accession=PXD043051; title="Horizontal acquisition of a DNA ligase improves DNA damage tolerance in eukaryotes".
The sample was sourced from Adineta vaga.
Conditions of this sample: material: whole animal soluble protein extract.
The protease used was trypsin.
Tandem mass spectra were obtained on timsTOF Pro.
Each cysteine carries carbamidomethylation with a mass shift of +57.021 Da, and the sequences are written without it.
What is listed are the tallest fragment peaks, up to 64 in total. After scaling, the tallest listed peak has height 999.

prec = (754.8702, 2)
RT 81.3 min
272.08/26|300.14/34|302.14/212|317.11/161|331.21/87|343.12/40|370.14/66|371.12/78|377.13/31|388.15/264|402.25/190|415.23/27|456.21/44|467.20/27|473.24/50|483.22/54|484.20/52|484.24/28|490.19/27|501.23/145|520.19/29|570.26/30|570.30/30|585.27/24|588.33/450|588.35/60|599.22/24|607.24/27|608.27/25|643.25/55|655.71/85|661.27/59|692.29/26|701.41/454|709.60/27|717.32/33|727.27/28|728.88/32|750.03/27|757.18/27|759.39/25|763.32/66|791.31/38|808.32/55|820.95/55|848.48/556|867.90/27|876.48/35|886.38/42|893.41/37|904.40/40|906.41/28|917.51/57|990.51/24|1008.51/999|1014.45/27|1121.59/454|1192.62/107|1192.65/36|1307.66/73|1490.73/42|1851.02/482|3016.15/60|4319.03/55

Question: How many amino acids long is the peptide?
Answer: 13 residues long.

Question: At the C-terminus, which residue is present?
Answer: It is arginine (R).

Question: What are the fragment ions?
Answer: 317.11 = b3, 331.21 = y3, 370.14 = b4-H2O, 371.12 = b4-NH3, 388.15 = b4, 402.25 = y4, 473.24 = a5, 483.22 = b5-H2O, 484.20 = b5-NH3, 501.23 = b5, 588.33 = y5, 643.25 = b6-H2O, 661.27 = b6, 701.41 = y6, 791.31 = b7-NH3, 808.32 = b7, 848.48 = y7, 904.40 = b8-NH3, 1008.51 = y8, 1121.59 = y9, 1192.62 = y10, 1307.66 = y11

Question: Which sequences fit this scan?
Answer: SNDALCFLWAGVR - confident

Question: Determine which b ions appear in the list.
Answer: b3, b4, b5, b6 and b7.

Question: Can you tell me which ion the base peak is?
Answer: That's y8 at m/z 1008.51, in other words the last 8 residues (CFLWAGVR), charge 1+.